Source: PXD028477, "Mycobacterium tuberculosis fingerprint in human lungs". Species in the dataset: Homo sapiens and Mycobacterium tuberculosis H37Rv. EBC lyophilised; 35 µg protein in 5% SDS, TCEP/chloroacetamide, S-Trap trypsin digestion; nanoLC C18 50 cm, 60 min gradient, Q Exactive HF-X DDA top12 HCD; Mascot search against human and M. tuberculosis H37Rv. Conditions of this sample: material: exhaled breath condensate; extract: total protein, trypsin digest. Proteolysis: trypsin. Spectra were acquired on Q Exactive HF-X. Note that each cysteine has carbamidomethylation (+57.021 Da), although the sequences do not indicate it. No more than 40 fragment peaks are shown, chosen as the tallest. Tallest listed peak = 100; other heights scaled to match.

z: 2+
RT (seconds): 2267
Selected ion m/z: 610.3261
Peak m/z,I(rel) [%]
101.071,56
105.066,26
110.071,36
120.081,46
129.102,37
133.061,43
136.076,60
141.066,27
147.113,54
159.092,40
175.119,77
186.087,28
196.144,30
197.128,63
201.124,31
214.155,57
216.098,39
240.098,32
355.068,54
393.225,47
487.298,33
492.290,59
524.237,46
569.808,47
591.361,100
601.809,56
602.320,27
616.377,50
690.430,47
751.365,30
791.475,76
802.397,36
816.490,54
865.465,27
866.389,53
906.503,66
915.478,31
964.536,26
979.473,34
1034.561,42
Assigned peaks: 101.071 [Q immonium]; 120.081 [F immonium]; 175.119 [y(1)]; 186.087 [b(2)]; 393.225 [y(3)]; 492.290 [y(4)]; 591.361 [y(5)]; 601.809 [precursor-NH3++]; 690.430 [y(6)]; 791.475 [y(7)]; 906.503 [y(8)]; 1034.561 [y(9)]
Call: ANQDTVVVAFR, very high, 99%
Chemical formula: C53H86N16O17
Precursor mass error: +1.6 ppm
Explained intensity: 38%
Cleavages seen: 8 of 10
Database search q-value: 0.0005